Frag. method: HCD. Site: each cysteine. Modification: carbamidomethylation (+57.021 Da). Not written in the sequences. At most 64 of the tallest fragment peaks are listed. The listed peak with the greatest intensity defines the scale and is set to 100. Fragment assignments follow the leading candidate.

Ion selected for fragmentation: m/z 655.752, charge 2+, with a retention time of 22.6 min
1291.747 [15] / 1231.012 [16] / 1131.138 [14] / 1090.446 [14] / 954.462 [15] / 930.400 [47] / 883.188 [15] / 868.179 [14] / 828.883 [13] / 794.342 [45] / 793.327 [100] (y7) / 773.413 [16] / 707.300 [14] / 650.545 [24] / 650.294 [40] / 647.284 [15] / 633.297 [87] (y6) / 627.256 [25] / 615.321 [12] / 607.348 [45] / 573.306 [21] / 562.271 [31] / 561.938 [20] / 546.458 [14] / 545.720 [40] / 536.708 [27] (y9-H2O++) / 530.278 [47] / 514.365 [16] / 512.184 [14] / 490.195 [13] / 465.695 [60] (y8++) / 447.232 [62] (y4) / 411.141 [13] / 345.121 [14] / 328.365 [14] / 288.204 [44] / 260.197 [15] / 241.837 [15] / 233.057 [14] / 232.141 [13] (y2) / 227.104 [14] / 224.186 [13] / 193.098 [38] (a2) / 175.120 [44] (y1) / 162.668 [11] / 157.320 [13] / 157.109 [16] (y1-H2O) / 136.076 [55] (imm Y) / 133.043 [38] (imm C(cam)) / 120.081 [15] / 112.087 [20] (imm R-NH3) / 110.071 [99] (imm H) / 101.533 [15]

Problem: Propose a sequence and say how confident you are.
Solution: GYCHCADSQGR (99%)

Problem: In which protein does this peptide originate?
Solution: Thyroglobulin (TG, P01266), residues 233 to 243.

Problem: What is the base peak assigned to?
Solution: mz=793.327; ion=y7; description=the last 7 residues (CADSQGR), charge 1+